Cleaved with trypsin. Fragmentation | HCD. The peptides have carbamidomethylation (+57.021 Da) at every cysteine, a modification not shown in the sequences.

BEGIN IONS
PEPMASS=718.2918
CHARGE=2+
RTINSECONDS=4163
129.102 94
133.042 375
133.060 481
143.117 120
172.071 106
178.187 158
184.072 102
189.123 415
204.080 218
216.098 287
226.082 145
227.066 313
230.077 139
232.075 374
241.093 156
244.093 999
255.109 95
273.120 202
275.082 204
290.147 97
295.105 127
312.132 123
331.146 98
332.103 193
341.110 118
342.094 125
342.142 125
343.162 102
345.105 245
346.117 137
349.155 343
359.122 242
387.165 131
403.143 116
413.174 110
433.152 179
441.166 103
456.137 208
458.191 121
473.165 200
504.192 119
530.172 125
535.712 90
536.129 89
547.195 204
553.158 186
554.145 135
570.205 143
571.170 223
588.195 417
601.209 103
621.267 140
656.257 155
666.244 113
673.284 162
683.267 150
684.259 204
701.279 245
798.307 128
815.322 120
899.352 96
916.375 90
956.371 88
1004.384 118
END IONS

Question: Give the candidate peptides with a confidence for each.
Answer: {"DQDNDLNTGNCAV": "very high"}

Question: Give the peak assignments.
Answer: 244.093 -> b2, 588.195 -> b5, 189.123 -> y2, 133.042 -> imm(C(cam)), 232.075 -> internal-CA, 349.155 -> y3, 227.066 -> b2-NH3, 216.098 -> a2, 701.279 -> b6, 345.105 -> internal-DND, 359.122 -> b3, 571.170 -> b5-NH3, 204.080 -> internal-CA-CO, 456.137 -> b4-NH3, 275.082 -> internal-NC, 684.259 -> b6-NH3, 273.120 -> internal-NTG, 473.165 -> b4, 332.103 -> internal-GNC, 433.152 -> internal-TGNC, 673.284 -> a6, 683.267 -> b6-H2O, 226.082 -> b2-H2O, 621.267 -> y6, 230.077 -> internal-DN, 346.117 -> internal-NCA, 387.165 -> internal-NTGN, 798.307 -> b7-NH3, 342.094 -> b3-NH3, 458.191 -> internal-DNDL, 815.322 -> b7, 341.110 -> b3-H2O, 403.143 -> internal-GNCA, 172.071 -> internal-GN, 343.162 -> internal-NDL, 331.146 -> y3-H2O, 899.352 -> b8-NH3, 255.109 -> internal-NTG-H2O, 916.375 -> b8, 956.371 -> b9-NH3

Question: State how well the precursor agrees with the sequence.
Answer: We calculate m/z 718.2913, so the error is +0.6 ppm.

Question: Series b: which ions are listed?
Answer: b2, b3, b4, b5, b6, b7 and b8.

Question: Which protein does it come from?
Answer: Ficolin-2 (FCN2, Q15485), residues 247 to 259.